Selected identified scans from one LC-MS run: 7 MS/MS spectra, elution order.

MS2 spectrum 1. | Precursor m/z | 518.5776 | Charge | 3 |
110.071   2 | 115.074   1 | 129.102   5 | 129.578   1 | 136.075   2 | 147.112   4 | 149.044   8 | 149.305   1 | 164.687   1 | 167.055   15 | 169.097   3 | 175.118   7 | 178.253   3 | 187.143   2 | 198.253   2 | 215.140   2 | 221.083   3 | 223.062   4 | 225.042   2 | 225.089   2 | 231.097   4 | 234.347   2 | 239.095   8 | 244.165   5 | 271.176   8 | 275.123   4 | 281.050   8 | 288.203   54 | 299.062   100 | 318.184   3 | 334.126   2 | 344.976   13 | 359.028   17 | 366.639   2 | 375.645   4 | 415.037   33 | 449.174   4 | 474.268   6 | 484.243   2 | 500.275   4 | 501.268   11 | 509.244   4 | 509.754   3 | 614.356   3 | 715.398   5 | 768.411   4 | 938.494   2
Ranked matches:
1) HHC[+71.0371]MSTATIQEPK, 0.90
Fragment ions:
110.071   2 = Imm-H | 115.074   1 = n/a | 129.102   5 = y1-18 | 129.578   1 = n/a | 136.075   2 = n/a | 147.112   4 = y1 | 149.044   8 = n/a | 149.305   1 = n/a | 164.687   1 = n/a | 167.055   15 = n/a | 169.097   3 = n/a | 175.118   7 = n/a | 178.253   3 = n/a | 187.143   2 = n/a | 198.253   2 = n/a | 215.140   2 = n/a | 221.083   3 = n/a | 223.062   4 = n/a | 225.042   2 = n/a | 225.089   2 = b3^2 | 231.097   4 = n/a | 234.347   2 = n/a | 239.095   8 = n/a | 244.165   5 = y2 | 271.176   8 = n/a | 275.123   4 = b2 | 281.050   8 = n/a | 288.203   54 = n/a | 299.062   100 = n/a | 318.184   3 = n/a | 334.126   2 = b5^2 | 344.976   13 = n/a | 359.028   17 = n/a | 366.639   2 = n/a | 375.645   4 = b6-18^2 | 415.037   33 = n/a | 449.174   4 = b3 | 474.268   6 = n/a | 484.243   2 = y4-17 | 500.275   4 = n/a | 501.268   11 = y4 | 509.244   4 = n/a | 509.754   3 = n/a | 614.356   3 = y5 | 715.398   5 = y6 | 768.411   4 = y7-18 | 938.494   2 = n/a

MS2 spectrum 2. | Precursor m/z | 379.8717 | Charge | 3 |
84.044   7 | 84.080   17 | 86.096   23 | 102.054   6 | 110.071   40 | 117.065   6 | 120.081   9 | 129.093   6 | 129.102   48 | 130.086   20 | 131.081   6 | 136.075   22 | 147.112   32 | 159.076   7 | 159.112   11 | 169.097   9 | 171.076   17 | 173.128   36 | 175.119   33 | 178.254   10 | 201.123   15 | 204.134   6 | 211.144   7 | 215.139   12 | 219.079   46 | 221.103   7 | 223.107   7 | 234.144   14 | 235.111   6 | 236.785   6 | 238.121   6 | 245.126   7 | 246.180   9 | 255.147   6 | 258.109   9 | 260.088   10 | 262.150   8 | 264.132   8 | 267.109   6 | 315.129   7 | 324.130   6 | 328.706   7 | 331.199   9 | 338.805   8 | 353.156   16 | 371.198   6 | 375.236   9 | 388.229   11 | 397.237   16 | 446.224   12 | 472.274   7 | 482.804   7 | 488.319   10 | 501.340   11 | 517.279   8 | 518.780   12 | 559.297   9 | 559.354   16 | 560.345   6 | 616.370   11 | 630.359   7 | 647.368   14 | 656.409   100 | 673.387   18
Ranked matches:
1) TGGEHPAIISR, 0.99
Explained intensity: 36%
Bonds covered: 9 of 10
Fragment ions:
84.044   7 = Imm-E-18 | 84.080   17 = n/a | 86.096   23 = Imm-L/I | 102.054   6 = Imm-E | 110.071   40 = Imm-H | 117.065   6 = n/a | 120.081   9 = n/a | 129.093   6 = n/a | 129.102   48 = n/a | 130.086   20 = n/a | 131.081   6 = a2 | 136.075   22 = n/a | 147.112   32 = n/a | 159.076   7 = b2 | 159.112   11 = n/a | 169.097   9 = n/a | 171.076   17 = n/a | 173.128   36 = n/a | 175.119   33 = y1 | 178.254   10 = n/a | 201.123   15 = n/a | 204.134   6 = n/a | 211.144   7 = n/a | 215.139   12 = n/a | 219.079   46 = n/a | 221.103   7 = n/a | 223.107   7 = n/a | 234.144   14 = n/a | 235.111   6 = n/a | 236.785   6 = n/a | 238.121   6 = n/a | 245.126   7 = y2-17 | 246.180   9 = n/a | 255.147   6 = n/a | 258.109   9 = n/a | 260.088   10 = n/a | 262.150   8 = y2 | 264.132   8 = n/a | 267.109   6 = n/a | 315.129   7 = n/a | 324.130   6 = int. GEH | 328.706   7 = y6^2 | 331.199   9 = n/a | 338.805   8 = n/a | 353.156   16 = n/a | 371.198   6 = n/a | 375.236   9 = y3 | 388.229   11 = y7-18^2 | 397.237   16 = y7^2 | 446.224   12 = n/a | 472.274   7 = n/a | 482.804   7 = n/a | 488.319   10 = y4 | 501.340   11 = n/a | 517.279   8 = n/a | 518.780   12 = y10^2 | 559.297   9 = n/a | 559.354   16 = y5 | 560.345   6 = n/a | 616.370   11 = n/a | 630.359   7 = n/a | 647.368   14 = n/a | 656.409   100 = y6 | 673.387   18 = n/a

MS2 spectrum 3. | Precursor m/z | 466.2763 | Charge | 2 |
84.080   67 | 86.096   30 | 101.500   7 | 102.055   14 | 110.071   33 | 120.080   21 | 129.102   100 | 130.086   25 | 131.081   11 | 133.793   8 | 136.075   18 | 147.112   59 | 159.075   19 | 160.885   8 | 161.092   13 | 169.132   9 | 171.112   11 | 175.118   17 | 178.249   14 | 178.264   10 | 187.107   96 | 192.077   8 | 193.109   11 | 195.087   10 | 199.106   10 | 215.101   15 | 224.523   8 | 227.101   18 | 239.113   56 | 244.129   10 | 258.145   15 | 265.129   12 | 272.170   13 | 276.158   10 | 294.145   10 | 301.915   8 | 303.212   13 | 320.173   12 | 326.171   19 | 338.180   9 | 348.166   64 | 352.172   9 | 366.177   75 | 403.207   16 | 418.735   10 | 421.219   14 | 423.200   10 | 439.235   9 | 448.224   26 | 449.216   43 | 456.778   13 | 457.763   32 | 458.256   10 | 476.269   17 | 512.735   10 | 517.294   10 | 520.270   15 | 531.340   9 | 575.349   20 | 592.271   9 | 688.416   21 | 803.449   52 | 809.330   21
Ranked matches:
1) KDLVSLEK, 0.99
Explained intensity: 36%
Bonds covered: 6 of 7
Fragment ions:
84.080   67 = Imm-K-17 | 86.096   30 = Imm-L/I | 101.500   7 = n/a | 102.055   14 = Imm-E | 110.071   33 = n/a | 120.080   21 = n/a | 129.102   100 = y1-18 | 130.086   25 = y1-17 | 131.081   11 = n/a | 133.793   8 = n/a | 136.075   18 = n/a | 147.112   59 = y1 | 159.075   19 = n/a | 160.885   8 = n/a | 161.092   13 = n/a | 169.132   9 = n/a | 171.112   11 = n/a | 175.118   17 = n/a | 178.249   14 = n/a | 178.264   10 = n/a | 187.107   96 = n/a | 192.077   8 = n/a | 193.109   11 = n/a | 195.087   10 = n/a | 199.106   10 = n/a | 215.101   15 = n/a | 224.523   8 = n/a | 227.101   18 = b2-17 | 239.113   56 = n/a | 244.129   10 = b2 | 258.145   15 = y2-18 | 265.129   12 = n/a | 272.170   13 = n/a | 276.158   10 = y2 | 294.145   10 = n/a | 301.915   8 = n/a | 303.212   13 = n/a | 320.173   12 = n/a | 326.171   19 = n/a | 338.180   9 = n/a | 348.166   64 = n/a | 352.172   9 = n/a | 366.177   75 = n/a | 403.207   16 = n/a | 418.735   10 = n/a | 421.219   14 = n/a | 423.200   10 = n/a | 439.235   9 = n/a | 448.224   26 = n/a | 449.216   43 = n/a | 456.778   13 = n/a | 457.763   32 = parent-17^2 | 458.256   10 = y4-18 | 476.269   17 = y4 | 512.735   10 = n/a | 517.294   10 = n/a | 520.270   15 = n/a | 531.340   9 = n/a | 575.349   20 = y5 | 592.271   9 = n/a | 688.416   21 = y6 | 803.449   52 = y7 | 809.330   21 = n/a

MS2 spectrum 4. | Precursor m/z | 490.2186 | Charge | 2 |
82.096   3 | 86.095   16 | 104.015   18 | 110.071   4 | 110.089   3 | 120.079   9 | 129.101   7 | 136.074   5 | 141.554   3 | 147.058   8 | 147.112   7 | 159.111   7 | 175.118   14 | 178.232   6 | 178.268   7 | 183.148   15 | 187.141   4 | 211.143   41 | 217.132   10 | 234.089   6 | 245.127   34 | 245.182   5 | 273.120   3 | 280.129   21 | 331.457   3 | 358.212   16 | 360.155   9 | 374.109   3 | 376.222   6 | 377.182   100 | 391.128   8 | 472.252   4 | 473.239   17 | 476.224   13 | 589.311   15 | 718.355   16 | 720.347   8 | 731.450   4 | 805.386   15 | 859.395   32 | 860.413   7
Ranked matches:
1) C[+71.0371]SEIWDR, 0.90
Fragment ions:
82.096   3 = n/a | 86.095   16 = Imm-L/I | 104.015   18 = n/a | 110.071   4 = n/a | 110.089   3 = n/a | 120.079   9 = n/a | 129.101   7 = n/a | 136.074   5 = n/a | 141.554   3 = n/a | 147.058   8 = a1 | 147.112   7 = n/a | 159.111   7 = n/a | 175.118   14 = y1 | 178.232   6 = n/a | 178.268   7 = n/a | 183.148   15 = n/a | 187.141   4 = n/a | 211.143   41 = n/a | 217.132   10 = n/a | 234.089   6 = a2 | 245.127   34 = n/a | 245.182   5 = n/a | 273.120   3 = y2-17 | 280.129   21 = n/a | 331.457   3 = n/a | 358.212   16 = n/a | 360.155   9 = n/a | 374.109   3 = n/a | 376.222   6 = n/a | 377.182   100 = n/a | 391.128   8 = b3 | 472.252   4 = n/a | 473.239   17 = n/a | 476.224   13 = y3 | 589.311   15 = y4 | 718.355   16 = y5 | 720.347   8 = n/a | 731.450   4 = n/a | 805.386   15 = y6 | 859.395   32 = n/a | 860.413   7 = n/a

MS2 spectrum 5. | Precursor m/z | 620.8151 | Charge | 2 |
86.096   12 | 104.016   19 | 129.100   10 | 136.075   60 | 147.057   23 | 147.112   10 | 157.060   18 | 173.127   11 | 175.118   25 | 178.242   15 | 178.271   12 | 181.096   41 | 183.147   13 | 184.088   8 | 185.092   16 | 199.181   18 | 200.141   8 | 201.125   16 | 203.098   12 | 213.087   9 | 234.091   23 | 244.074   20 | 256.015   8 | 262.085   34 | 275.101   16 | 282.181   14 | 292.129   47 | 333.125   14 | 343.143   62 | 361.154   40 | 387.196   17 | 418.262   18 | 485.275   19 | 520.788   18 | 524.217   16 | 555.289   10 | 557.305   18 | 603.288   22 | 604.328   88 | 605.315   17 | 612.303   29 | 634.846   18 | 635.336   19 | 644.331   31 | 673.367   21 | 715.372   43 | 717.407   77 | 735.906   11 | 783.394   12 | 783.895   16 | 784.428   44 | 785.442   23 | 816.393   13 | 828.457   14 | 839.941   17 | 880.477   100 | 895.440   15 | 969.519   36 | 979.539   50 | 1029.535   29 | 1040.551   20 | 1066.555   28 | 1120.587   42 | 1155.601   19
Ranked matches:
1) C[+71.0371]SVYIGEGTLK, 0.90
Fragment ions:
86.096   12 = Imm-L/I | 104.016   19 = n/a | 129.100   10 = y1-18 | 136.075   60 = Imm-Y | 147.057   23 = a1 | 147.112   10 = y1 | 157.060   18 = n/a | 173.127   11 = n/a | 175.118   25 = n/a | 178.242   15 = n/a | 178.271   12 = n/a | 181.096   41 = n/a | 183.147   13 = n/a | 184.088   8 = n/a | 185.092   16 = n/a | 199.181   18 = n/a | 200.141   8 = n/a | 201.125   16 = n/a | 203.098   12 = n/a | 213.087   9 = n/a | 234.091   23 = a2 | 244.074   20 = b2-18 | 256.015   8 = n/a | 262.085   34 = b2 | 275.101   16 = n/a | 282.181   14 = n/a | 292.129   47 = n/a | 333.125   14 = n/a | 343.143   62 = b3-18 | 361.154   40 = b3 | 387.196   17 = n/a | 418.262   18 = y4 | 485.275   19 = n/a | 520.788   18 = n/a | 524.217   16 = b4 | 555.289   10 = n/a | 557.305   18 = n/a | 603.288   22 = n/a | 604.328   88 = y6 | 605.315   17 = n/a | 612.303   29 = parent-17^2 | 634.846   18 = n/a | 635.336   19 = n/a | 644.331   31 = n/a | 673.367   21 = n/a | 715.372   43 = n/a | 717.407   77 = y7 | 735.906   11 = n/a | 783.394   12 = n/a | 783.895   16 = n/a | 784.428   44 = n/a | 785.442   23 = n/a | 816.393   13 = n/a | 828.457   14 = n/a | 839.941   17 = n/a | 880.477   100 = y8 | 895.440   15 = n/a | 969.519   36 = n/a | 979.539   50 = y9 | 1029.535   29 = n/a | 1040.551   20 = n/a | 1066.555   28 = n/a | 1120.587   42 = n/a | 1155.601   19 = n/a

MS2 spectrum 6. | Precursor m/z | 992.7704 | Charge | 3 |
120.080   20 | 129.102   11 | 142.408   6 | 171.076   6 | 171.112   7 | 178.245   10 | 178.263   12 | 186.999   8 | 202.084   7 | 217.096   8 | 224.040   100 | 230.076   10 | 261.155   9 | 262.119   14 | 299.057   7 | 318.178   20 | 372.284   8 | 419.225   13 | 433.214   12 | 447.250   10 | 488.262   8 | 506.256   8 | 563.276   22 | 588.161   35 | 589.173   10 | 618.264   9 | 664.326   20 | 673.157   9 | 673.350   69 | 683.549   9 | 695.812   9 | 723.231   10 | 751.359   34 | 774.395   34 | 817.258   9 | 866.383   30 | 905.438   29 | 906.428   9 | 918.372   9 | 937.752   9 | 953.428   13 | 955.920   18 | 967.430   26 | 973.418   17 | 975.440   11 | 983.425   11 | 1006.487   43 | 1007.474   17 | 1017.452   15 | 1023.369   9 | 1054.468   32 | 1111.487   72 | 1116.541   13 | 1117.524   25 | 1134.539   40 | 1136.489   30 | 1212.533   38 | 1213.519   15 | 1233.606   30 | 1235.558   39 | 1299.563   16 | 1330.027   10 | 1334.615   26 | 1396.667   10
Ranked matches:
1) LGFDMSANHYVVNDNSTGSTDSTGSTGNK, 0.99
Explained intensity: 40%
Bonds covered: 19 of 28
Fragment ions:
120.080   20 = Imm-F | 129.102   11 = y1-18 | 142.408   6 = n/a | 171.076   6 = n/a | 171.112   7 = b2 | 178.245   10 = n/a | 178.263   12 = n/a | 186.999   8 = n/a | 202.084   7 = n/a | 217.096   8 = n/a | 224.040   100 = n/a | 230.076   10 = n/a | 261.155   9 = y2 | 262.119   14 = n/a | 299.057   7 = n/a | 318.178   20 = b3 | 372.284   8 = n/a | 419.225   13 = y4 | 433.214   12 = b4 | 447.250   10 = n/a | 488.262   8 = n/a | 506.256   8 = y5 | 563.276   22 = y6 | 588.161   35 = n/a | 589.173   10 = n/a | 618.264   9 = n/a | 664.326   20 = y7 | 673.157   9 = n/a | 673.350   69 = n/a | 683.549   9 = n/a | 695.812   9 = n/a | 723.231   10 = n/a | 751.359   34 = y8 | 774.395   34 = n/a | 817.258   9 = n/a | 866.383   30 = y9 | 905.438   29 = n/a | 906.428   9 = n/a | 918.372   9 = n/a | 937.752   9 = n/a | 953.428   13 = n/a | 955.920   18 = n/a | 967.430   26 = y10 | 973.418   17 = b9 | 975.440   11 = n/a | 983.425   11 = n/a | 1006.487   43 = n/a | 1007.474   17 = n/a | 1017.452   15 = n/a | 1023.369   9 = n/a | 1054.468   32 = y11 | 1111.487   72 = y12 | 1116.541   13 = n/a | 1117.524   25 = n/a | 1134.539   40 = n/a | 1136.489   30 = b10 | 1212.533   38 = y13 | 1213.519   15 = n/a | 1233.606   30 = n/a | 1235.558   39 = b11 | 1299.563   16 = y14 | 1330.027   10 = n/a | 1334.615   26 = b12 | 1396.667   10 = n/a

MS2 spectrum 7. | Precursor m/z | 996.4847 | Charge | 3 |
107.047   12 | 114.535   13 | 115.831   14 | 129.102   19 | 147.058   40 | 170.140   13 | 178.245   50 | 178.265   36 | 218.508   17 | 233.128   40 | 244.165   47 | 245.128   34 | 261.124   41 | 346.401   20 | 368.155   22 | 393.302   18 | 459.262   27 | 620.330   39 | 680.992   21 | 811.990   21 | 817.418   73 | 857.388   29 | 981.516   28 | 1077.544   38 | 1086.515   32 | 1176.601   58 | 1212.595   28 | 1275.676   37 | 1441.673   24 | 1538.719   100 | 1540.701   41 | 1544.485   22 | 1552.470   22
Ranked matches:
1) KNEAFQVPYVVC[+71.0371]PDDTETLFSSTTPK, 0.90
Fragment ions:
107.047   12 = n/a | 114.535   13 = n/a | 115.831   14 = n/a | 129.102   19 = y1-18 | 147.058   40 = n/a | 170.140   13 = n/a | 178.245   50 = n/a | 178.265   36 = n/a | 218.508   17 = n/a | 233.128   40 = int. PY-28 | 244.165   47 = y2 | 245.128   34 = n/a | 261.124   41 = int. PY | 346.401   20 = n/a | 368.155   22 = n/a | 393.302   18 = n/a | 459.262   27 = int. VPYV | 620.330   39 = y6 | 680.992   21 = n/a | 811.990   21 = n/a | 817.418   73 = b7 | 857.388   29 = n/a | 981.516   28 = y9 | 1077.544   38 = b9 | 1086.515   32 = n/a | 1176.601   58 = b10 | 1212.595   28 = n/a | 1275.676   37 = b11 | 1441.673   24 = y13 | 1538.719   100 = y14 | 1540.701   41 = n/a | 1544.485   22 = n/a | 1552.470   22 = n/a

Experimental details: Yeast (Saccharomyces cerevisiae) strains expressing HA-tagged Tom40 or a Tom40-18 variant were compared with a pdr5-deletion strain carrying the empty p426-ADH vector, four replicates each. The design likely probes proteins associated with the mitochondrial outer membrane translocase Tom40. Conditions of this sample: organism: Saccharomyces cerevisiae. Digested with trypsin. Fragmentation technique: HCD.